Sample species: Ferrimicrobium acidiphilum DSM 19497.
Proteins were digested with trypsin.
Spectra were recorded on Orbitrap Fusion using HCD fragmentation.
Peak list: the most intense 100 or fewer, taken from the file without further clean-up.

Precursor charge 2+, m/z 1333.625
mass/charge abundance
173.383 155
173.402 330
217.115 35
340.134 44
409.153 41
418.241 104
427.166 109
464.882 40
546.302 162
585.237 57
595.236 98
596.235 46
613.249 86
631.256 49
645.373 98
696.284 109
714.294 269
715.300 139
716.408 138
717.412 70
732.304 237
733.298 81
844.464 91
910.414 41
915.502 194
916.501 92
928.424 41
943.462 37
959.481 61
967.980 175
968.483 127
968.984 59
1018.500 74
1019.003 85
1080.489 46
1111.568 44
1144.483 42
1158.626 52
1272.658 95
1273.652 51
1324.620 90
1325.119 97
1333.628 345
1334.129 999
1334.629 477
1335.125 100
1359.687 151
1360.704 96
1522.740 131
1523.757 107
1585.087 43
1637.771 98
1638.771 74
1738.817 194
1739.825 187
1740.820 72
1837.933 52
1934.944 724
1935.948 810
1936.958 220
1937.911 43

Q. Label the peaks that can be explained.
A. 1334.129 p(2+) isotope; 1935.948 y18 isotope; 1934.944 y18; 1334.629 p(2+) 2nd isotope; 1333.628 p(2+); 714.294 b6-H2O; 732.304 b6; 1936.958 y18 2nd isotope; 915.502 y9; 1738.817 y16; 1739.825 y16 isotope; 967.980 y18(2+); 546.302 y5; 1359.687 y13; 715.300 b6-H2O isotope; 716.408 y7; 1522.740 y14; 968.483 y18(2+) isotope; 427.166 b4-H2O; 1523.757 y14 isotope; 418.241 y4; 1335.125 p(2+) 3rd isotope; 645.373 y6; 1637.771 y15; 1325.119 p-H2O(2+) isotope; 1272.658 y12; 916.501 y9 isotope; 844.464 y8; 1324.620 p-H2O(2+); 613.249 b5-H2O; 1019.003 y19(2+) isotope; 1018.500 y19(2+); 1638.771 y15 isotope; 1740.820 y16 2nd isotope; 717.412 y7 isotope; 968.984 y18(2+) 2nd isotope; 1273.652 y12 isotope; 631.256 b5; 340.134 b3-H2O; 910.414 b8-H2O; 928.424 b8

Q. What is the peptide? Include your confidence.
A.
1) EPMSWTPVTDYSDEIAQAVQTAAR - secure

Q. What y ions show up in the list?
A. y4, y5, y6, y7, y8, y9, y12, y13, y14, y15, y16, y18 and y19.